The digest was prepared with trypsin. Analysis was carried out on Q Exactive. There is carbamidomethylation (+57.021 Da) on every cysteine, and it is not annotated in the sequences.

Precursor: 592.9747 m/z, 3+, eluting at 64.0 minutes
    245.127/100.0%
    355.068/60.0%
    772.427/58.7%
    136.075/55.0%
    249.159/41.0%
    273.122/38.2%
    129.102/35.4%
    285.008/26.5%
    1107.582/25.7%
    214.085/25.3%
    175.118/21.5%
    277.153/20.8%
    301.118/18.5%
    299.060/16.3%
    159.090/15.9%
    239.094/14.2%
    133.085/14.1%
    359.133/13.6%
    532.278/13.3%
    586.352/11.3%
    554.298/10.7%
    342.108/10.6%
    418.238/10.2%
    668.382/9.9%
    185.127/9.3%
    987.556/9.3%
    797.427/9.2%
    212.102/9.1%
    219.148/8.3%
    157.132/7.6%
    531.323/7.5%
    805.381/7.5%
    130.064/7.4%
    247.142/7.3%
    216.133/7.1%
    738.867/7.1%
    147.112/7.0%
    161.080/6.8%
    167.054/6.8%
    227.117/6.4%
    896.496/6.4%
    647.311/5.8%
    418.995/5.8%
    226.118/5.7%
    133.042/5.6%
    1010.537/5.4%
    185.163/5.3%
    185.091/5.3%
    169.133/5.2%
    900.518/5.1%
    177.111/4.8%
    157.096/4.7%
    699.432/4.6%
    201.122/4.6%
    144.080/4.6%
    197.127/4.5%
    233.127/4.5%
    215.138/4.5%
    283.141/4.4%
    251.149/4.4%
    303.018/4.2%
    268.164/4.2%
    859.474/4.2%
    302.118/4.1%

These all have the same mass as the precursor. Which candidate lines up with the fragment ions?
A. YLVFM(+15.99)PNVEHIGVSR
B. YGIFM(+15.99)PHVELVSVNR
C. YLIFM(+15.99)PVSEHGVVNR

A fits best.

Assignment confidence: 0.99
Ion assignments:
- 136.075: immonium Y
- 175.118: y(1)
- 245.127: y(2)-NH3
- 249.159: a(2)
- 277.153: b(2)
- 418.238: y(4)
- 531.323: y(5)
- 554.298: y(10)²⁺
- 668.382: y(6)
- 797.427: y(7)
- 896.496: y(8)
- 1010.537: y(9)
- 1107.582: y(10)